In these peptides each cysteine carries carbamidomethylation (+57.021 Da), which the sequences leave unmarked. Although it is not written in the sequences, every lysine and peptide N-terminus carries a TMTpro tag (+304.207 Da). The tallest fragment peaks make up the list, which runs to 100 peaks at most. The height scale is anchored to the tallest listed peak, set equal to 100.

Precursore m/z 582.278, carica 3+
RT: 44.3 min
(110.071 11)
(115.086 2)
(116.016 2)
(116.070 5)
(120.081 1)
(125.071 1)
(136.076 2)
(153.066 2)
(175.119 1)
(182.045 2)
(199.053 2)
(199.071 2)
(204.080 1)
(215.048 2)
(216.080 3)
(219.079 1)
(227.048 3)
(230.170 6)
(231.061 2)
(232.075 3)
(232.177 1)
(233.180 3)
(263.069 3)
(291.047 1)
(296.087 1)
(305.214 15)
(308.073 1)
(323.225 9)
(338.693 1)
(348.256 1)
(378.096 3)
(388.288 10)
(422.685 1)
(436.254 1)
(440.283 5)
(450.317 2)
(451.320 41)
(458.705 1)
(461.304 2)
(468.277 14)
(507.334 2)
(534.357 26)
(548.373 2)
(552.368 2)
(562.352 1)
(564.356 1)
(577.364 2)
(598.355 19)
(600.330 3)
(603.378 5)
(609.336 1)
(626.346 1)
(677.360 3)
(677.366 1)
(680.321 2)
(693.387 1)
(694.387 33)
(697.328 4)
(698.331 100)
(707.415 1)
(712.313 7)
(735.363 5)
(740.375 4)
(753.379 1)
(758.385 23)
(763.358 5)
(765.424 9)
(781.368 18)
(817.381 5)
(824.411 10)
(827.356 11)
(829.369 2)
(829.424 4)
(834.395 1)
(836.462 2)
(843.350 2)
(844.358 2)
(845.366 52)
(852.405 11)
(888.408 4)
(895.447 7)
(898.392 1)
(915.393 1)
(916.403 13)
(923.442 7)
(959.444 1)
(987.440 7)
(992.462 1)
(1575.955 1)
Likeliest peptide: YDDM(+15.99)AACM(+15.99)K, probability 99%
Calculated monoisotopic mass: 1743.8127 Da | Cleavages seen: 7 of 8 | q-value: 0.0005 | Protein match: 14-3-3 protein zeta/delta (Ywhaz, P63102) | Residues: 19-27 | Protein's organism: Rattus norvegicus
Peak assignments:
451.320 y1
598.355 y2
758.385 y3
829.424 y4
468.277 b1
698.331 b3
845.366 b4
916.403 b5
987.440 b6
534.357 y2-CH4SO
694.387 y3-CH4SO
740.375 y3-H2O
765.424 y4-CH4SO
836.462 y5-CH4SO
680.321 b3-H2O
781.368 b4-CH4SO
827.356 b4-H2O
852.405 b5-CH4SO
898.392 b5-H2O
923.442 b6-CH4SO
440.283 a1
888.408 a5
959.444 a6
204.080 int AC-CO
219.079 int M(+15.99)A
231.061 int DD
232.075 int AC
263.069 int DM(+15.99)
308.073 int CM(+15.99)
378.096 int DDM(+15.99)
136.076 Y immonium
305.214 cleaved tag

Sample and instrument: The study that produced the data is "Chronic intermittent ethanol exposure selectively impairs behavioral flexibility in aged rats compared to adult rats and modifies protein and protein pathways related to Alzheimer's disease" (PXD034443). The sample material stems from Rattus norvegicus. Sample conditions: material: hippocampus; time: young adult (8 weeks old at start); tmt mix: ethanol gavage and water gavage rats; fraction: 20. Proteins were digested with trypsin. Acquisition instrument: Q Exactive HF.